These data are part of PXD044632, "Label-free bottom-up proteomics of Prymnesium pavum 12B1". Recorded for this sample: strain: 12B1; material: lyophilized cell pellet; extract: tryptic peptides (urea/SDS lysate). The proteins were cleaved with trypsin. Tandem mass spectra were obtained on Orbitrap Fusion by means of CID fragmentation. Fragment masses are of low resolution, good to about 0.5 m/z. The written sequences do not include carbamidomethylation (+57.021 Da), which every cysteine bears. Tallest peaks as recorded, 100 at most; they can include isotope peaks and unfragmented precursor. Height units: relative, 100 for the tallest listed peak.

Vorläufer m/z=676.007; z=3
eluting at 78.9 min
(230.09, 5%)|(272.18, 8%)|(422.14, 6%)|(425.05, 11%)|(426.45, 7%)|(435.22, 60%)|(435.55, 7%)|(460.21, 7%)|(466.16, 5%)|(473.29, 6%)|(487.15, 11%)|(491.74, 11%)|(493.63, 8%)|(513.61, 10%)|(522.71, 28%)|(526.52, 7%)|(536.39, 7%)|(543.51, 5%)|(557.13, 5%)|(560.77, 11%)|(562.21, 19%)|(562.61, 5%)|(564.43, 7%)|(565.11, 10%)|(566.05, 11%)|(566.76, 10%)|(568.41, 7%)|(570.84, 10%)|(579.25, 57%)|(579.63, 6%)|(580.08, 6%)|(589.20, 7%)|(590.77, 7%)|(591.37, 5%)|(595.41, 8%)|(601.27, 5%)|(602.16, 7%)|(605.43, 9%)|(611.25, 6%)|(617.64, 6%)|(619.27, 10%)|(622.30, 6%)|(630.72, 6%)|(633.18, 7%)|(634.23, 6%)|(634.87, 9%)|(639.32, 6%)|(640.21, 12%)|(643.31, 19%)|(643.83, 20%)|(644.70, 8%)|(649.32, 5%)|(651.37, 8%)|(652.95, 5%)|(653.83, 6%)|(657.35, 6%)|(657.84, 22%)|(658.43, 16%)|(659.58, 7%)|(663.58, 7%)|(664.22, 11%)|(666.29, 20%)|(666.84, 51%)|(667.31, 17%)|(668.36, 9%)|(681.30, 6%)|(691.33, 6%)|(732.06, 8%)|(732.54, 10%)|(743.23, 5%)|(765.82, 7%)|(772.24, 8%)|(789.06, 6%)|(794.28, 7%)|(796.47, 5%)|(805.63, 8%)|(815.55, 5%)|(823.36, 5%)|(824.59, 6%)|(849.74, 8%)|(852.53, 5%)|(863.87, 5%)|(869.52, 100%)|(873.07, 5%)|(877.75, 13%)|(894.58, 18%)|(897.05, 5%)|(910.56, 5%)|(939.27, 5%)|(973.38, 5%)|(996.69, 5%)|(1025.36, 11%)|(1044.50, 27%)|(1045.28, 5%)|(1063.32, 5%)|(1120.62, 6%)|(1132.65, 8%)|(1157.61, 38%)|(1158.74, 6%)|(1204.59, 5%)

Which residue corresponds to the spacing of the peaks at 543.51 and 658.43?
The residue mass of aspartate (D) is 115.03, which matches the gap of 114.92.

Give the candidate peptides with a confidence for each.
MNLHPPPDAALPNDTGLPR (firm)

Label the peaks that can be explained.
y2+	272.18
y8++	435.22
b9++	487.15
y9++	491.74
b10++	522.71
y5+	543.51
b11++	579.25
y6+	658.43
y6+ M+1	659.58
y8+	869.52
b9+	973.38
b10+	1044.50
b11+	1157.61
b11+ M+1	1158.74